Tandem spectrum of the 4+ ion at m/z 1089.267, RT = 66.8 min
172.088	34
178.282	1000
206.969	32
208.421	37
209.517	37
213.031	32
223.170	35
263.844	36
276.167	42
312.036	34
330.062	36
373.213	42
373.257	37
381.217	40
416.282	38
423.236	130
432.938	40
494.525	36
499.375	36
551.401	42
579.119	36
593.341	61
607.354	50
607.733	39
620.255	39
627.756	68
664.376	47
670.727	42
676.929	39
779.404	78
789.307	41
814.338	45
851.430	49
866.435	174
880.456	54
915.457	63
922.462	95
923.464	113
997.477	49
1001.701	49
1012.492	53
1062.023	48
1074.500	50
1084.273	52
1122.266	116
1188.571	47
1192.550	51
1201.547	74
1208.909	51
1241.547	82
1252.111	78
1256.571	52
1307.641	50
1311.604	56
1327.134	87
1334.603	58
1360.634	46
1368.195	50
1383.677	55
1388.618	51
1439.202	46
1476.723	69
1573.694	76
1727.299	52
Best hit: YLTAPEHKEDVAFSIQP(+15.99)DVSFNYLGQFDEMSDAGLFTR
Certainty: leaning
Other contenders: YLTAPEHKEDVAFSIQPDVSFNYLGQFDEM(+15.99)SDAGLFTR, doubtful
The peaks do not settle the modification site.
Source protein: Surfactin synthase subunit 1 (srfAA, P27206)
Observed mass: 4353.039 Da
Annotated peaks for the first candidate:
172.088	34 n/a
178.282	1000 n/a
206.969	32 n/a
208.421	37 n/a
209.517	37 n/a
213.031	32 n/a
223.170	35 n/a
263.844	36 n/a
276.167	42 y2
312.036	34 n/a
330.062	36 n/a
373.213	42 n/a
373.257	37 n/a
381.217	40 n/a
416.282	38 n/a
423.236	130 y3
432.938	40 n/a
494.525	36 n/a
499.375	36 n/a
551.401	42 n/a
579.119	36 n/a
593.341	61 y5
607.354	50 n/a
607.733	39 n/a
620.255	39 n/a
627.756	68 n/a
664.376	47 y6
670.727	42 n/a
676.929	39 n/a
779.404	78 y7
789.307	41 n/a
814.338	45 n/a
851.430	49 b15 2+
866.435	174 y8
880.456	54 n/a
915.457	63 b16 2+
922.462	95 n/a
923.464	113 b8-NH3
997.477	49 y9
1001.701	49 n/a
1012.492	53 n/a
1062.023	48 n/a
1074.500	50 n/a
1084.273	52 n/a
1122.266	116 n/a
1188.571	47 n/a
1192.550	51 b31 3+
1201.547	74 n/a
1208.909	51 n/a
1241.547	82 y11
1252.111	78 n/a
1256.571	52 n/a
1307.641	50 n/a
1311.604	56 n/a
1327.134	87 n/a
1334.603	58 n/a
1360.634	46 n/a
1368.195	50 n/a
1383.677	55 n/a
1388.618	51 y12
1439.202	46 n/a
1476.723	69 n/a
1573.694	76 y14
1727.299	52 n/a

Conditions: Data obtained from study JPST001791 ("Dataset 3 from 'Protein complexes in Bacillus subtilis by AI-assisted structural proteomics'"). Taxonomy: Bacillus subtilis subsp. subtilis str. 168. Enzyme used for proteolysis: trypsin. Acquisition was done on Orbitrap Fusion Lumos.